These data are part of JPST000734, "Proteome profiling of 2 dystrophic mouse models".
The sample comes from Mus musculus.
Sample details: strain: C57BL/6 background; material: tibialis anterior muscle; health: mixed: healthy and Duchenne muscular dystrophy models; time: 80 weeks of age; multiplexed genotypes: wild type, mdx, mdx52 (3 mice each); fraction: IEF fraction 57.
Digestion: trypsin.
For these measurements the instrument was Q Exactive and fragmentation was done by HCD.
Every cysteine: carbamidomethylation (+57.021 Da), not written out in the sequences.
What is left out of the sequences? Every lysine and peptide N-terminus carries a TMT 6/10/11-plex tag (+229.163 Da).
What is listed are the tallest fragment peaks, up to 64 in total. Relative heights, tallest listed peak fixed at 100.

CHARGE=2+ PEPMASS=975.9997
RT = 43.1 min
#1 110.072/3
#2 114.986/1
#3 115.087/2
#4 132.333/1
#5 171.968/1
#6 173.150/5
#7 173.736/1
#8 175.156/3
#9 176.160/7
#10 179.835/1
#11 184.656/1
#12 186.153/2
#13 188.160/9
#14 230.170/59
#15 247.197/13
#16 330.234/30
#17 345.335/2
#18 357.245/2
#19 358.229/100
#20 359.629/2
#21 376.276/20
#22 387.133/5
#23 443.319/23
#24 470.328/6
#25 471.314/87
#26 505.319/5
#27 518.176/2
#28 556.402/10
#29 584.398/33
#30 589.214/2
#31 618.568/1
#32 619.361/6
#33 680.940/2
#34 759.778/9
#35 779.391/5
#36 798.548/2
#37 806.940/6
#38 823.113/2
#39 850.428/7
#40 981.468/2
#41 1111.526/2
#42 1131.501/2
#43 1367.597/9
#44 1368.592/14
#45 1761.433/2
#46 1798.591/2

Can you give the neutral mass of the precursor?
The value is 1949.985 Da, the product of (m/z − 1.00728) and 2.

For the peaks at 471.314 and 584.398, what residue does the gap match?
gap=113.084; residue=leucine or isoleucine (L/I); residue mass=113.084

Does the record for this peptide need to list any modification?
No, none.

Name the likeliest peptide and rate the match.
  QLLPCEMACNEK, 99%

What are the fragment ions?
230.17: whole tag, 330.23: a1, 358.23: b1, 376.28: y1, 387.13: internal PCE, 443.32: a2, 471.31: b2, 505.32: y2, 518.18: internal PCEM, 556.40: a3, 584.40: b3, 589.21: internal PCEMA, 619.36: y3, 779.39: y4, 850.43: y5, 981.47: y6, 1367.60: y9, 1368.59: y9 13C

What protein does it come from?
N-acetylneuraminate-9-phosphate synthase (Nans, Q99J77), residues 279 to 290.

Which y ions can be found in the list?
y1, y2, y3, y4, y5, y6 and y9.